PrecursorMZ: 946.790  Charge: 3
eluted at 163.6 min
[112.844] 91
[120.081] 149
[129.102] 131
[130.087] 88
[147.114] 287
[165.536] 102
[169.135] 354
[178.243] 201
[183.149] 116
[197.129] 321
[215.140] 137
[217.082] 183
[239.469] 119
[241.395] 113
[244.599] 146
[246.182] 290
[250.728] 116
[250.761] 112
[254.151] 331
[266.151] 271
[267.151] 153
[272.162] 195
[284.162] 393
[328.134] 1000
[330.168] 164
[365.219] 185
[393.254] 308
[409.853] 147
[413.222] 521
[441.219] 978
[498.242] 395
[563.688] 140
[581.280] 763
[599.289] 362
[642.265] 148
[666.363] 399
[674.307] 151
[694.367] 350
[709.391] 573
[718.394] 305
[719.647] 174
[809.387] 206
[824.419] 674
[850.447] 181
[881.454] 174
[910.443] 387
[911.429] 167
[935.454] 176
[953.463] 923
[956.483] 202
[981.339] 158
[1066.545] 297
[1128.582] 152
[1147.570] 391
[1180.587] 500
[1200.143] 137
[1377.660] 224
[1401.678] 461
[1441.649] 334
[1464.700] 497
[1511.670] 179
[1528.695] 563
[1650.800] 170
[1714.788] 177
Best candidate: C(pyrocam)LALGTIDTPVSVSNM(ox)NLEDSTQFVK
Reliability: 0.70
Next best: something else (0.30)
Fragment ions:
ion	m/z
y1	147.114
y2	246.182
y3	393.254
y3(2+)	197.129
y6	709.391
y7	824.419
y8	953.463
y9	1066.545
y10	1180.587
y13	1528.695
b3	328.134
b4	441.219
b5	498.242
b6	599.289
y1-H2O	129.102
y1-NH3	130.087
y8-H2O	935.454
y13-CH4SO	1464.700
y13-NH3	1511.670
y15-CH4SO	1650.800
b6-H2O	581.280
b7-H2O	694.367
b8-H2O	809.387
b9-H2O	910.443
a4	413.222
internal TI	215.140
internal DT	217.082
internal LGT-H2O	254.151
internal PVS-H2O	266.151
internal LGT	272.162
internal PVS	284.162
internal TID	330.168
imm F	120.081

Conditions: Taxon: Caenorhabditis elegans. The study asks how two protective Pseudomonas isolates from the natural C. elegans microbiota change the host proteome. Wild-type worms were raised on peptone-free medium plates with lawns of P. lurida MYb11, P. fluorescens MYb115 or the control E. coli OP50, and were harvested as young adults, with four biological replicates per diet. Recorded for this sample: material: whole body; genotype: wild type; treatment: Pseudomonas lurida MYb11; time: 12 h post L4 (young adult); medium: peptone-free medium plates. The protease used was trypsin. The instrument in this experiment was Orbitrap Fusion Lumos; ions were fragmented by HCD.